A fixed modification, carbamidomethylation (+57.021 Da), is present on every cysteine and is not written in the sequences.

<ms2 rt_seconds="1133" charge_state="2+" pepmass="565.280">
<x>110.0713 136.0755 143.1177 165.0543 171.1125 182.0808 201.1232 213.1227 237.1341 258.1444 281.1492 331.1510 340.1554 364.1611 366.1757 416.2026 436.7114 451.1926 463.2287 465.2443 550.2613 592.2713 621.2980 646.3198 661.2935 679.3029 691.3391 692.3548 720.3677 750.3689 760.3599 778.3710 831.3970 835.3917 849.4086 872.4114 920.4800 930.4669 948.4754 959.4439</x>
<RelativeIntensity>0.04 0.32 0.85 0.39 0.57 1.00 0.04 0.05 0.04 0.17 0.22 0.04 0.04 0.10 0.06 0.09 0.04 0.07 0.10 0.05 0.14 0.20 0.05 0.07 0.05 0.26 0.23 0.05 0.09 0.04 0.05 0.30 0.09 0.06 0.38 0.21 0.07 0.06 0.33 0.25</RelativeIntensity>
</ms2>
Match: GLSPEHVEVY
Estimated confidence: very strong, 99%
Monoisotopic mass: 1128.5451 Da
Share of listed intensity explained: 80%
Bond coverage: 7 of 9
Source protein: Protamine-2 (PRM2, P04554)
Position in protein: 35-44
Organism: Homo sapiens
Peptide ends: one end was not made by the enzyme
Fragment assignments:
immonium H: 110.0713
immonium Y: 136.0755
a2: 143.1177
b2: 171.1125
y1: 182.0808
LS internal: 201.1232
HV internal: 237.1341
b3: 258.1444
y2: 281.1492
PEH internal: 364.1611
EHV internal: 366.1757
b8-H2O++: 416.2026
y7++: 436.7114
SPEH internal: 451.1926
PEHV internal: 463.2287
HVEV internal: 465.2443
PEHVE internal: 592.2713
b6: 621.2980
y5: 646.3198
PEHVEV internal: 691.3391
b7: 720.3677
b8-H2O: 831.3970
b8: 849.4086
y7: 872.4114
a9: 920.4800
b9-H2O: 930.4669
b9: 948.4754
y8: 959.4439

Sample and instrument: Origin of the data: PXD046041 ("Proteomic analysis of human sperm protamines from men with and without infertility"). The sample was sourced from Homo sapiens. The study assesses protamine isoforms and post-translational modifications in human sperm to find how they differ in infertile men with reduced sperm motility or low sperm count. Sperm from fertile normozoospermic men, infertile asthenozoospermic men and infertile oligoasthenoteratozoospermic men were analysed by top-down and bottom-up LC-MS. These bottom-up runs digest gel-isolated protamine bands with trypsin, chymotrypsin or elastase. Proteins were cut into peptides with chymotrypsin. Measured on Orbitrap Fusion Lumos.